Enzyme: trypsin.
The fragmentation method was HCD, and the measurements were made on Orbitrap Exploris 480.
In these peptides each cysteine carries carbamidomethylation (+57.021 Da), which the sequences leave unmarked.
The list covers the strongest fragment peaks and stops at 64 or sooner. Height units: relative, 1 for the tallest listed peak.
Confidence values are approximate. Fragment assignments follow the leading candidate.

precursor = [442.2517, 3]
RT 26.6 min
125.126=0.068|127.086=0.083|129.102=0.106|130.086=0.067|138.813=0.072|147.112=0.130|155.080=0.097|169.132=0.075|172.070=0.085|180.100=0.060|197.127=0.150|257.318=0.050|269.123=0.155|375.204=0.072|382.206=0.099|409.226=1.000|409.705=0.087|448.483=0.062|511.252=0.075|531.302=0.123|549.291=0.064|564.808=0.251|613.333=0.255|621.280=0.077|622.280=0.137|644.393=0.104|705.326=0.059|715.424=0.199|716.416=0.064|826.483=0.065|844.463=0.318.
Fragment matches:
- 127.086: int. PG-CO
- 129.102: y1-H2O
- 130.086: y1-NH3
- 147.112: y1
- 155.080: int. PG
- 169.132: a2
- 172.070: int. GN
- 197.127: b2
- 269.123: int. PGN
- 375.204: y3
- 382.206: int. PGNI
- 409.226: y11+++
- 531.302: y4
- 564.808: y10++
- 613.333: y11++
- 644.393: y5
- 715.424: y6
- 844.463: y7
Candidates:
#1 VPGNIEAIRPMK (prob. 0.99)
PTMs: none | Chemical formula: C58H101N17O16S | Mass error: -0.0 ppm | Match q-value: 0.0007 | Measured neutral mass: 1323.733 Da